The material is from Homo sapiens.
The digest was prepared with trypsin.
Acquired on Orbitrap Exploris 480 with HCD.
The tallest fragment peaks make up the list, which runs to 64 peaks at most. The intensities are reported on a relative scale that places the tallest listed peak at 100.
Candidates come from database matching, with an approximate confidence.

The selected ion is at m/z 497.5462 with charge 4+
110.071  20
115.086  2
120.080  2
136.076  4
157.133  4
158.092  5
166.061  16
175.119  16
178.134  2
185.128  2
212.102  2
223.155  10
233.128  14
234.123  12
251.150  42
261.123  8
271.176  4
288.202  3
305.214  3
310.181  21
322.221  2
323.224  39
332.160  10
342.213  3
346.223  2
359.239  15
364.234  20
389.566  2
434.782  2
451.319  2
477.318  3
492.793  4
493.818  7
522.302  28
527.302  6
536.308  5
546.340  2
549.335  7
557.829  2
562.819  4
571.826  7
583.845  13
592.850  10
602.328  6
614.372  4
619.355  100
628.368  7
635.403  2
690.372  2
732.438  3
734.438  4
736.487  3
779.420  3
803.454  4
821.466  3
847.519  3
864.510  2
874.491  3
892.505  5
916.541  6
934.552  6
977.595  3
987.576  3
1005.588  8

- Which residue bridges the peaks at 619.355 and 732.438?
  Observed 113.083, residue mass 113.084, matched to leucine or isoleucine (L/I).

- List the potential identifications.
  [TMTpro]-IHLISTQSAIPYALR
P(correct): 99%

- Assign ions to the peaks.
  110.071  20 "immonium H"
115.086  2 "?"
120.080  2 "?"
136.076  4 "immonium Y"
157.133  4 "internal-AI-CO"
158.092  5 "y1-NH3"
166.061  16 "?"
175.119  16 "y1"
178.134  2 "?"
185.128  2 "internal-AI"
212.102  2 "?"
223.155  10 "internal-HL-CO"
233.128  14 "internal-PY-CO"
234.123  12 "?"
251.150  42 "internal-HL"
261.123  8 "internal-PY"
271.176  4 "y2-NH3"
288.202  3 "y2"
305.214  3 "cleaved tag"
310.181  21 "y5^2"
322.221  2 "?"
323.224  39 "?"
332.160  10 "internal-PYA"
342.213  3 "y3-NH3"
346.223  2 "?"
359.239  15 "y3"
364.234  20 "internal-HLI"
389.566  2 "?"
434.782  2 "b5^2"
451.319  2 "?"
477.318  3 "?"
492.793  4 "?"
493.818  7 "?"
522.302  28 "y4"
527.302  6 "?"
536.308  5 "?"
546.340  2 "?"
549.335  7 "b7^2"
557.829  2 "?"
562.819  4 "?"
571.826  7 "?"
583.845  13 "b8-H2O^2"
592.850  10 "b8^2"
602.328  6 "y5-NH3"
614.372  4 "?"
619.355  100 "y5"
628.368  7 "b9^2"
635.403  2 "?"
690.372  2 "?"
732.438  3 "y6"
734.438  4 "?"
736.487  3 "?"
779.420  3 "?"
803.454  4 "?"
821.466  3 "?"
847.519  3 "?"
864.510  2 "?"
874.491  3 "?"
892.505  5 "?"
916.541  6 "?"
934.552  6 "?"
977.595  3 "?"
987.576  3 "?"
1005.588  8 "?"

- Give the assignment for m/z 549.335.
  m/z 549.335: b7^2, the first 7 residues (IHLISTQ), charge 2+.

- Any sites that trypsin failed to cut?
  Zero.